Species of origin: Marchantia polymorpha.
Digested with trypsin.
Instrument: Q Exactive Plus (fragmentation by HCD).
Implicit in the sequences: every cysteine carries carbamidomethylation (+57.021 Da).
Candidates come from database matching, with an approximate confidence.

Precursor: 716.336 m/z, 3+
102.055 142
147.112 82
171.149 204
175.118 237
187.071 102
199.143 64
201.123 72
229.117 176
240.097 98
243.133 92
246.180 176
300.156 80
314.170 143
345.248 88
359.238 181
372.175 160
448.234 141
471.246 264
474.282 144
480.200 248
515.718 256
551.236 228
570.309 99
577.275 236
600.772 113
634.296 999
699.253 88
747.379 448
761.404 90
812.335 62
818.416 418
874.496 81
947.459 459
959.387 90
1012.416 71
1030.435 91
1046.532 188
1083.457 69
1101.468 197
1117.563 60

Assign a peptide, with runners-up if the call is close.
EQGEDASIEAAVEAIGECLR
Posterior probability: 99%
Other contenders: none close

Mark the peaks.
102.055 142 a1
147.112 82 none
171.149 204 none
175.118 237 y1
187.071 102 GE internal
199.143 64 none
201.123 72 SI internal
229.117 176 VE internal
240.097 98 b2-H2O
243.133 92 IE internal
246.180 176 none
300.156 80 AVE internal
314.170 143 IEA internal
345.248 88 none
359.238 181 none
372.175 160 none
448.234 141 y3
471.246 264 none
474.282 144 none
480.200 248 none
515.718 256 none
551.236 228 none
570.309 99 none
577.275 236 y4
600.772 113 none
634.296 999 y5
699.253 88 b7-H2O
747.379 448 y6
761.404 90 none
812.335 62 b8-H2O
818.416 418 y7
874.496 81 none
947.459 459 y8
959.387 90 b9
1012.416 71 b10-H2O
1030.435 91 b10
1046.532 188 y9
1083.457 69 b11-H2O
1101.468 197 b11
1117.563 60 y10

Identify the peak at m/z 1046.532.
The peak at m/z 1046.532 is the ion y9, which here means the last 9 residues (VEAIGECLR), charge 1+.